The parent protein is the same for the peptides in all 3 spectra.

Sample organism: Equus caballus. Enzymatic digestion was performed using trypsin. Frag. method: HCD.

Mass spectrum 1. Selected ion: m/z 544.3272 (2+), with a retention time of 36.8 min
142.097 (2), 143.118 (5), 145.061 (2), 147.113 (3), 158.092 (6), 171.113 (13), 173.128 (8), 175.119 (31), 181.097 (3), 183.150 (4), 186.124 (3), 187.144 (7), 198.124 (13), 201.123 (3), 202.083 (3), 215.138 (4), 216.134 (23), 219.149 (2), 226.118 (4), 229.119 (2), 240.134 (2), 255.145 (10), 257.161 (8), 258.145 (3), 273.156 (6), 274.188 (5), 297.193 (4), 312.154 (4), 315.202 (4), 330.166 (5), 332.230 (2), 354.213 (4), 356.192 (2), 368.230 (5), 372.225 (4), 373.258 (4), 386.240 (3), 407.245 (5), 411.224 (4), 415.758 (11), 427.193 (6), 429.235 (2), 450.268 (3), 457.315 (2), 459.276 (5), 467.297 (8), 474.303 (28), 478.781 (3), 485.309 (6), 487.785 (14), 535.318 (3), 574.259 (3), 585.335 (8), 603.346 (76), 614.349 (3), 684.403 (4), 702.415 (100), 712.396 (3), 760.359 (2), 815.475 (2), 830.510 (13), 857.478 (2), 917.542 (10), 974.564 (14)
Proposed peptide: LGSKVETVVR (confidence 0.99)
Peak labels: a2 (143.118) | internal GS (145.061) | y1-17 (158.092) | b2 (171.113) | internal TV-28 (173.128) | y1 (175.119) | internal SK-18 (198.124) | internal TV (201.123) | internal SK (216.134) | internal VE (229.119) | b3-18 (240.134) | internal GSK-18 (255.145) | y2-17 (257.161) | b3 (258.145) | internal GSK (273.156) | y2 (274.188) | internal SKV-18 (297.193) | internal VET-18 (312.154) | internal SKV (315.202) | internal VET (330.166) | b4-18 (368.230) | internal GSKV (372.225) | y3 (373.258) | b4 (386.240) | y7-17^2+ (407.245) | y7^2+ (415.758) | internal VETV (429.235) | y8-18^2+ (450.268) | a5 (457.315) | y8^2+ (459.276) | b5-18 (467.297) | y4 (474.303) | y9-18^2+ (478.781) | b5 (485.309) | y9^2+ (487.785) | parent-18^2+ (535.318) | y5-18 (585.335) | y5 (603.346) | b6 (614.349) | y6-18 (684.403) | y6 (702.415) | y7 (830.510) | y8 (917.542) | y9 (974.564)

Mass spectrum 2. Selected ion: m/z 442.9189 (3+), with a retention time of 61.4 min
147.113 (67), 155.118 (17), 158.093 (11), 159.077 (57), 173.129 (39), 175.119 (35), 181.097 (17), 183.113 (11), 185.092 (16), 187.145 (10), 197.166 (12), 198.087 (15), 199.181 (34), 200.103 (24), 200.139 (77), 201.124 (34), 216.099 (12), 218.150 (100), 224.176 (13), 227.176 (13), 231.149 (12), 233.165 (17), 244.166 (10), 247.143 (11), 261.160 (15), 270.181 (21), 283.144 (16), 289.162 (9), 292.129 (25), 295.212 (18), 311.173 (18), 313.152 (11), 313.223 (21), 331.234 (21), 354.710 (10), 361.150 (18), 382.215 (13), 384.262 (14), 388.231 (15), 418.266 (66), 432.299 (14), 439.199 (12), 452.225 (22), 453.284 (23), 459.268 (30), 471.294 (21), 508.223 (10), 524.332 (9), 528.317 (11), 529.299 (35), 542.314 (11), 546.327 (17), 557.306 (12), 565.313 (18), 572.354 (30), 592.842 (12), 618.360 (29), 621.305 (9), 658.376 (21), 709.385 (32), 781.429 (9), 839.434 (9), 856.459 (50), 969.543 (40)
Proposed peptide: SAAKLFYQSIAK (confidence 0.99)
Peak labels: y1 (147.113) | b2 (159.077) | internal QS-18 (198.087) | y2-18 (200.139) | y2-17 (201.124) | internal QS (216.099) | y2 (218.150) | internal LF-28 (233.165) | internal LF (261.160) | internal YQ (292.129) | y3-18 (313.223) | y3 (331.234) | b7-18^2+ (382.215) | internal AAKL (384.262) | y4 (418.266) | internal FYQ (439.199) | b5-18 (453.284) | b5 (471.294) | y5-18 (528.317) | y5-17 (529.299) | y5 (546.327) | b6 (618.360) | y6 (709.385) | b7 (781.429) | y7-17 (839.434) | y7 (856.459) | y8 (969.543)

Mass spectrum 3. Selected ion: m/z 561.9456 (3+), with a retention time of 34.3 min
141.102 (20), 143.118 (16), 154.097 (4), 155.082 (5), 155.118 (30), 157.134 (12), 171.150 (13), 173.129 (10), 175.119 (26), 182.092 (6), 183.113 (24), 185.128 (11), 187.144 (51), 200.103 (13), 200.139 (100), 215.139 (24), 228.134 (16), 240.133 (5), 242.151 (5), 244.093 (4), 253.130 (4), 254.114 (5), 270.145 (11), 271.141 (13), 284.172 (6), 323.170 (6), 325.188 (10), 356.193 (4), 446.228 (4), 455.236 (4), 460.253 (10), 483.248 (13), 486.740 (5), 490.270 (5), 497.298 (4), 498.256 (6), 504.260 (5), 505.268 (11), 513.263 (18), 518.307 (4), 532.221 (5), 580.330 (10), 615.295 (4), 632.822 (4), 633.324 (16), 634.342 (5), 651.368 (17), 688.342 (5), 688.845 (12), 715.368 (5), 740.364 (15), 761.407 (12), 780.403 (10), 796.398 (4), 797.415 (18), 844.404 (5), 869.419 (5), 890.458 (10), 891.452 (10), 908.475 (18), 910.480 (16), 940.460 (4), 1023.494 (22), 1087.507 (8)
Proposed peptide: NIQAAVDQEAM(ox)GRHK (confidence 0.99)
Peak labels: a2 (200.139) | b2 (228.134) | internal AAV (242.151) | internal QAA (271.141) | y2 (284.172) | b3 (356.193) | y8^2+ (486.740) | y4 (497.298) | y5-64 (580.330) | y6-64 (651.368) | y6 (715.368) | y7 (844.404) | y8-64 (908.475) | b10-17 (1023.494) | y9 (1087.507)

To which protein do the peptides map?
Amine oxidase (LOC100147151, F7CWC8).

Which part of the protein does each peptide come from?
SAAKLFYQSIAK (176-187), LGSKVETVVR (282-291), NIQAAVDQEAMGRHK (507-521).

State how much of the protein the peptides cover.
Residues covered: 37; residues in the protein: 530; coverage: 7%.